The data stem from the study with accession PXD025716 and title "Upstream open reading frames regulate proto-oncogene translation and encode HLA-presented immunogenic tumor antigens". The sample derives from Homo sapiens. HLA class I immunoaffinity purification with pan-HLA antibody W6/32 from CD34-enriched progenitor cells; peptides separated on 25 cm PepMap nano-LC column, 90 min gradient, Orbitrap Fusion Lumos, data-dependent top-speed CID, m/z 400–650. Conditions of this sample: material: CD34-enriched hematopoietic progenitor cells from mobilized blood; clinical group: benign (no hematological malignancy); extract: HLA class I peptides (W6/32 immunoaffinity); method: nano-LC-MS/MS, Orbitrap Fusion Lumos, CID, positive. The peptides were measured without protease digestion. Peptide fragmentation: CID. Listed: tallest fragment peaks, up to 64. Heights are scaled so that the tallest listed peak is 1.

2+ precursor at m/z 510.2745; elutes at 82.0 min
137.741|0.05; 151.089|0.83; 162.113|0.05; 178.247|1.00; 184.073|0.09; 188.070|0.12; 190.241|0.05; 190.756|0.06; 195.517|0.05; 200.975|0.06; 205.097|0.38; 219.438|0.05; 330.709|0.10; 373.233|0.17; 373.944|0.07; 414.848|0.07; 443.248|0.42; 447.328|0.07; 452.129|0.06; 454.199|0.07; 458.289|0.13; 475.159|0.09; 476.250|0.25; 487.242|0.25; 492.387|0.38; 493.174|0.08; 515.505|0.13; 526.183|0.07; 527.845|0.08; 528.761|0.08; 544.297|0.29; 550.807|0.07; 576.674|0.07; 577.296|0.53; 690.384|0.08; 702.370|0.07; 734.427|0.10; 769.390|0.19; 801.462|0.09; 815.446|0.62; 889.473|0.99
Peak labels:
y_1	205.097
y_4	476.250
y_5	577.296
y_6	690.384
b_4	443.248
b_5	544.297
b_7	702.370
b_8	815.446
Match: TEVITGTLW, 99%
Mods: none | Precursor error: +0.9 ppm | Explained intensity: 31% | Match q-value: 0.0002 | From protein: Catenin delta-1 (CTNND1, O60716) | Location: 469-477 | Species: Homo sapiens | Observed mass: 1018.534 Da | Order not fixed by the main ion series: T1-V3, G6-T7